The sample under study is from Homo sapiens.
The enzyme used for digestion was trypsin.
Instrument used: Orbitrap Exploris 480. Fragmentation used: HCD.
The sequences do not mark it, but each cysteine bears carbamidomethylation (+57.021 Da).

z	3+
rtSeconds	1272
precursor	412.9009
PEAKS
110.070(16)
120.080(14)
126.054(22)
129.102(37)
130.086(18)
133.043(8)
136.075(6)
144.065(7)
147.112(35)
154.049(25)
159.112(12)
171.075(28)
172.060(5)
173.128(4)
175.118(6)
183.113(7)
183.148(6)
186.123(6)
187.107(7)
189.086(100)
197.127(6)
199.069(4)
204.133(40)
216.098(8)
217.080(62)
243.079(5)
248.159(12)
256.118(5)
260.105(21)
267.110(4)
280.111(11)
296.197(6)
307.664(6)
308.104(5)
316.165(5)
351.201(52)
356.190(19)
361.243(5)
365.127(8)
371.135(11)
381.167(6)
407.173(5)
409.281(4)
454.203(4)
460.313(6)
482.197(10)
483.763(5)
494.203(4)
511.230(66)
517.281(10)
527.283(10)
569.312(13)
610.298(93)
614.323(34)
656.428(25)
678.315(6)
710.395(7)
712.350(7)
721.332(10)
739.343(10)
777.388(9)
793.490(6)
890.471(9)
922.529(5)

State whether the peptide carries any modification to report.
None.

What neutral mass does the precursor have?
A neutral mass of 1235.681 Da follows from (m/z − 1.00728) × 3.

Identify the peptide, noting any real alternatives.
VSQEHPVVLTK
P(correct): 99%

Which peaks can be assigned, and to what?
ion	m/z
y1	147.112
y2	248.159
y3	361.243
y4	460.313
y6	656.428
y7	793.490
y8	922.529
y10++	569.312
b2	187.107
b6	678.315
b7	777.388
y1-H2O	129.102
y1-NH3	130.086
y9-NH3++	517.281
a2	159.112
immonium H	110.070
Apparently also in the isolation window: SEVCFGK, 2+, precursor 413.69. Ions: y2 204.133, b2 217.080, y3 351.201, y4 511.230, y5 610.298, y6 739.343